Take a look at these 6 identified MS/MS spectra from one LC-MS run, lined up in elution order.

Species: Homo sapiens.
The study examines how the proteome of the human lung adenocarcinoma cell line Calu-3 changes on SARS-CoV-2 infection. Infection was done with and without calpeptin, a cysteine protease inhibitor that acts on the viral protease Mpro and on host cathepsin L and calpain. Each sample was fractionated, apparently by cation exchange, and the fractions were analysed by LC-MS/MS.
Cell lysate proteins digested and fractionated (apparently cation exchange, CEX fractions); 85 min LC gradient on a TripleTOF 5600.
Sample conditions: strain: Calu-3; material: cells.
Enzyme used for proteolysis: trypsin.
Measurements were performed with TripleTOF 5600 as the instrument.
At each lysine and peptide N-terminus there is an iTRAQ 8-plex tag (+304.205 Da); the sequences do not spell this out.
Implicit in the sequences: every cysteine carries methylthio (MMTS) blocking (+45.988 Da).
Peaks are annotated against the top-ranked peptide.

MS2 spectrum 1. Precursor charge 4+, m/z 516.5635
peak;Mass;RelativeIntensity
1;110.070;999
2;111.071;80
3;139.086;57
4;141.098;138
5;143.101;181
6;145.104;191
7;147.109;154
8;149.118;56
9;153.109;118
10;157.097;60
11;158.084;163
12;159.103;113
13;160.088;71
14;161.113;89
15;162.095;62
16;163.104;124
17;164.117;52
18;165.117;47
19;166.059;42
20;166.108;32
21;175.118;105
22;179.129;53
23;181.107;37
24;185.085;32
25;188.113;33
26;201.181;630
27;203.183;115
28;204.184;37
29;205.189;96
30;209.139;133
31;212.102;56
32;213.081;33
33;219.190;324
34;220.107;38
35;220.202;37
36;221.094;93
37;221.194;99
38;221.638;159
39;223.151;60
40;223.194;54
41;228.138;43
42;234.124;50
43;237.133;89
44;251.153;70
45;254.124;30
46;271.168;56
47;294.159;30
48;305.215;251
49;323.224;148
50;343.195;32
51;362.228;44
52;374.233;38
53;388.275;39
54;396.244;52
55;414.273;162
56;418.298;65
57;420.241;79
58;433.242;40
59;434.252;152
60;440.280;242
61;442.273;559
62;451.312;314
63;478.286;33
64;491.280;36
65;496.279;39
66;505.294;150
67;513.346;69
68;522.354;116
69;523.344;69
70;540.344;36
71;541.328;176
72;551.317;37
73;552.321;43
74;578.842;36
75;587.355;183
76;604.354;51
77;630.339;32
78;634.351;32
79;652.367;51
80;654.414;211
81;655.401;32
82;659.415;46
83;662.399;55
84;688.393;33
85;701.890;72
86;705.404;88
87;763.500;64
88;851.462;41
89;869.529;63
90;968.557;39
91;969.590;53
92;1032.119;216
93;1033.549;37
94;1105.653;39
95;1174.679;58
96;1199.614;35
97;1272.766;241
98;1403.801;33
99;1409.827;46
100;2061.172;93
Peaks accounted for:
451.312  y1
587.355  y7++
1272.766  y8
1409.827  y9
705.404  y9++
541.328  y11+++
442.273  b1
221.638  b1++
654.414  b3
396.244  b4++
578.842  y7-NH3++
414.273  a1
513.346  a2
1032.119  p++
110.070  imm. H
Peptide call: HVLHVQLNRPNK
Chance of being right: 90%

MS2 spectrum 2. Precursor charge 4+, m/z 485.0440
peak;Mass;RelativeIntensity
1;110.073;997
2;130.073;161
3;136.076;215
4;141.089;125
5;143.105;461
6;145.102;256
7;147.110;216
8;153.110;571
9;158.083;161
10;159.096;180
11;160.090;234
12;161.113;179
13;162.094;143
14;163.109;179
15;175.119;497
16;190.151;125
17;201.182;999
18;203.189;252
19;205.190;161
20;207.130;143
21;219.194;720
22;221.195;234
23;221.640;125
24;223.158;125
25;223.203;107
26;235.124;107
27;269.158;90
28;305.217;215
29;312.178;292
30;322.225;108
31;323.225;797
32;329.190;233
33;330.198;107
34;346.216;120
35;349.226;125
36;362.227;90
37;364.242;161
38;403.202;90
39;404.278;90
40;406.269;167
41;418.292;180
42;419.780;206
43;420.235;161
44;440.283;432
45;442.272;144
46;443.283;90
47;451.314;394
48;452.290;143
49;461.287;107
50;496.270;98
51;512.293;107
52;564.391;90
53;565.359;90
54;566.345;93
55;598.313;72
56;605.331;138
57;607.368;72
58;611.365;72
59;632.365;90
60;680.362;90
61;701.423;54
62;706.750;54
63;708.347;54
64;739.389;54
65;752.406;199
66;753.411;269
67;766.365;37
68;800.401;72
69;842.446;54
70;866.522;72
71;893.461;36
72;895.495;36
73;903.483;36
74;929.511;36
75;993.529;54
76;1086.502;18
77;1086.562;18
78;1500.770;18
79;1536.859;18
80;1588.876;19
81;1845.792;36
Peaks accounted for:
175.119  y1
329.190  y3
442.272  y4
221.640  y4++
605.331  y5
752.406  y6
419.780  b2++
110.073  imm. H
136.076  imm. Y
Peptide call: TKPHLFYIPGR
Chance of being right: 99%

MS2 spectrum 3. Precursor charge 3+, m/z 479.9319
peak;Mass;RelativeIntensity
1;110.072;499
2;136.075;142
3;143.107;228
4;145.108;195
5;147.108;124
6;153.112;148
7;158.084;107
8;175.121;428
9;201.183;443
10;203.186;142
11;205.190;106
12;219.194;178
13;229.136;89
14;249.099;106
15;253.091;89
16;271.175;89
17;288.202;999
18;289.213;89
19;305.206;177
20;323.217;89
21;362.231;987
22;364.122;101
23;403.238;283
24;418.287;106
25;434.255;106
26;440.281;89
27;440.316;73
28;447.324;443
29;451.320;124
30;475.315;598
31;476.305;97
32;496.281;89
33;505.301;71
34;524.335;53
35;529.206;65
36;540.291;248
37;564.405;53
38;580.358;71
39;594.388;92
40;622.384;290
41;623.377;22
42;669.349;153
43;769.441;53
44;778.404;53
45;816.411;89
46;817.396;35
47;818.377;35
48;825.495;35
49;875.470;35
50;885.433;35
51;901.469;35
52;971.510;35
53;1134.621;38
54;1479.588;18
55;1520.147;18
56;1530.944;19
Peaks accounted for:
175.121  y1
288.202  y2
403.238  y3
540.291  y4
816.411  y6
362.231  b1
475.315  b2
622.384  b3
769.441  b4
271.175  y2-NH3
447.324  a2
594.388  a3
253.091  internal HD
529.206  internal FEHD
110.072  imm. H
Peptide call: GLFFEHDLR
Chance of being right: 99%

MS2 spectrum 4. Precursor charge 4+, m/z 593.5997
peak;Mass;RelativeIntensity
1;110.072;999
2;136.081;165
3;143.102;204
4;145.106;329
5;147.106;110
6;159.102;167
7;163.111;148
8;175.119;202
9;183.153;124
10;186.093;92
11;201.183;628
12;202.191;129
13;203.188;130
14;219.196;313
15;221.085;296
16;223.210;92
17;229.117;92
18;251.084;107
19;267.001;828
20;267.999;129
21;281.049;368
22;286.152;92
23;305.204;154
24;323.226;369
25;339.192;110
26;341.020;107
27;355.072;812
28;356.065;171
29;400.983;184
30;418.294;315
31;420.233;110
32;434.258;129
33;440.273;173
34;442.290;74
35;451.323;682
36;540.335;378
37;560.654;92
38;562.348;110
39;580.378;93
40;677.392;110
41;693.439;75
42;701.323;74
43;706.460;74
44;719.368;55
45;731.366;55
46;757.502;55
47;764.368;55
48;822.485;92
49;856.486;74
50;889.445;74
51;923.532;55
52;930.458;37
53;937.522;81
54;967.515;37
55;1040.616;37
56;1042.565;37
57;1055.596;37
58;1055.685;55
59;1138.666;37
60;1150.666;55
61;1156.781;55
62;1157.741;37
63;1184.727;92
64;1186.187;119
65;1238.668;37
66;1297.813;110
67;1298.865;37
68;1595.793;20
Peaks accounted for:
451.323  y1
693.439  y3
822.485  y4
937.522  y5
418.294  b1
1055.685  b7
1184.727  b8
1297.813  b9
562.348  y2-H2O
1186.187  p++
110.072  imm. H
Peptide call: LLRPSLAELHDELEK
Chance of being right: 99%

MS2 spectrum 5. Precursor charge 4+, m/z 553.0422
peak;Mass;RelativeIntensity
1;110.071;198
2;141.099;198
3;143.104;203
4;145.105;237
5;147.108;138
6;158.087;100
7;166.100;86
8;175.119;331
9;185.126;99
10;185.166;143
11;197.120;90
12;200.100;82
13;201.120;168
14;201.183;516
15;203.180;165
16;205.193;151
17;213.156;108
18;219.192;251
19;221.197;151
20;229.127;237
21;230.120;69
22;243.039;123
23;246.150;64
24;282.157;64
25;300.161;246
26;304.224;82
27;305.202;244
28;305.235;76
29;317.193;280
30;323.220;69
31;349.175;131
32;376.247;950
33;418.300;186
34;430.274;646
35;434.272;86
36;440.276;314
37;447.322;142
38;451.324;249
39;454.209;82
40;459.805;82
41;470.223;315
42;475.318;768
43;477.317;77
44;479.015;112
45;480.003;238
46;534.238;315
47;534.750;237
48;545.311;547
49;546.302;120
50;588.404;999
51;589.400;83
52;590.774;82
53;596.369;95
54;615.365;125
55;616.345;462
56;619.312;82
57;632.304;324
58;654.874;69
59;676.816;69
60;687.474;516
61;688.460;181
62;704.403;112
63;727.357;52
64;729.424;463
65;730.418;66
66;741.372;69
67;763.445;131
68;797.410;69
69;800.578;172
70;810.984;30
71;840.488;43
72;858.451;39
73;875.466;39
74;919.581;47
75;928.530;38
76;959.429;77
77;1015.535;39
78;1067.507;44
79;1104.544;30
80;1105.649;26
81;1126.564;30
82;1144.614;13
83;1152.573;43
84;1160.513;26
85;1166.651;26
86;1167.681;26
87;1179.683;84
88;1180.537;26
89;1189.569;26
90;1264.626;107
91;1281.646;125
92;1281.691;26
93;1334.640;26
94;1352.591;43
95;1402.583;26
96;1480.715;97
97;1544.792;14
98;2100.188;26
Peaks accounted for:
175.119  y1
317.193  y3
430.274  y4
545.311  y5
616.345  y6
729.424  y7
928.530  y9
454.209  b1
470.223  b5++
1067.507  b6
1281.646  b8
1480.715  b10
797.410  b11++
229.127  y2-NH3
300.161  y3-NH3
1264.626  b8-NH3
632.304  b8-H2O++
1334.640  b9-H2O
Peptide call: CDRVDQLTAQLADLAAR
Chance of being right: 99%

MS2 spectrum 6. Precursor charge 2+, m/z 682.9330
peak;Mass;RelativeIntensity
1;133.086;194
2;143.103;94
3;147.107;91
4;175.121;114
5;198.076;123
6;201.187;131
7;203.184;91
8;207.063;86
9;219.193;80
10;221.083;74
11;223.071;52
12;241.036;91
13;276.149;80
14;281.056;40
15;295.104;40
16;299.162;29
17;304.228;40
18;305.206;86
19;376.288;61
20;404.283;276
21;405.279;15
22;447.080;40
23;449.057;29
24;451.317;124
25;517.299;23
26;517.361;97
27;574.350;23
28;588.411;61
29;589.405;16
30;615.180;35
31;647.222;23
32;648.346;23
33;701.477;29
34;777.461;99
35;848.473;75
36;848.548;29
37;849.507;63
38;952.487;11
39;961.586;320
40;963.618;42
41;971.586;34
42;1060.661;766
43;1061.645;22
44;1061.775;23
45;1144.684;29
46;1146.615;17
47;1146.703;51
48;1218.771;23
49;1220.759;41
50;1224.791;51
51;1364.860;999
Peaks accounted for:
175.121  y1
777.461  y6
961.586  y8
404.283  b1
517.361  b2
588.411  b3
701.477  b4
848.548  b5
376.288  a1
1364.860  p
Peptide call: VLALFQLTR
Chance of being right: 98%